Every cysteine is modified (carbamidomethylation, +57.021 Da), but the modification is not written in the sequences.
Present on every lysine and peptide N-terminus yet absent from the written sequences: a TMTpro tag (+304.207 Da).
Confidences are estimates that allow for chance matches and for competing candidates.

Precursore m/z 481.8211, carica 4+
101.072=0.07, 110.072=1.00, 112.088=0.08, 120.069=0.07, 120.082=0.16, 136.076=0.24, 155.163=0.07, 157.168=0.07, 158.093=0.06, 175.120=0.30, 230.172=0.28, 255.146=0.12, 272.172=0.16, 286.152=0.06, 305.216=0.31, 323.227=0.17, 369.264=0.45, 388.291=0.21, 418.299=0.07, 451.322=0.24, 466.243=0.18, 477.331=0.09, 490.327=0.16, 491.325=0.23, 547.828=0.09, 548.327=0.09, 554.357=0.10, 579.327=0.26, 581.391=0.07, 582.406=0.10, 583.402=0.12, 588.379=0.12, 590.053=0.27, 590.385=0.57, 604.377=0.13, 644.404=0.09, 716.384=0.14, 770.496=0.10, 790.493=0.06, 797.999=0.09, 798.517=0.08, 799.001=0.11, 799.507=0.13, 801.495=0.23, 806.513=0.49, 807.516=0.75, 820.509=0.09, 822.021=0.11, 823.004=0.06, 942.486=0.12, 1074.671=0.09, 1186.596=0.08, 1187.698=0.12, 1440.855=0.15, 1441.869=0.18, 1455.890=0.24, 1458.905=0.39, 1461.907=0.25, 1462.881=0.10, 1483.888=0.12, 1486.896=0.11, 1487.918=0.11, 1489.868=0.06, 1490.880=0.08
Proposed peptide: KLEQLKPR, probability 0.90
Modified residues: only the fixed ones
Monoisotopic mass: 1923.2451 Da
Matched intensity: 17%
Cleavages seen: 6 of 7
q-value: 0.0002
Neutral mass: 1923.255 Da
Order not shown by the fragments: L5-K6
Assignments: imm Q 101.07 | imm R-NH3 112.09 | y1-NH3 158.09 | y1 175.12 | y2-NH3 255.15 | y2 272.17 | tag ion 305.22 | b1 2+ 369.26 | b3 2+ 490.33 | b4 2+ 554.36 | y6 1074.67
Looks chimeric with: KPFPEHLYQR, 4+, precursor 481.53. Ions: y3 466.24 | y4 579.33 | y5 716.38 | y7 942.49

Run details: The sample analysed here came from Mus musculus. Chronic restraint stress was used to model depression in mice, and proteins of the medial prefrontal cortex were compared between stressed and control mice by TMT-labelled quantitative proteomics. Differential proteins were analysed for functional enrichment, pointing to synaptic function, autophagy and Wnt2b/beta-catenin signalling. Recorded for this sample: material: medial prefrontal cortex. Enzymatic digestion was performed using trypsin. The peptides were measured on Orbitrap Fusion Lumos.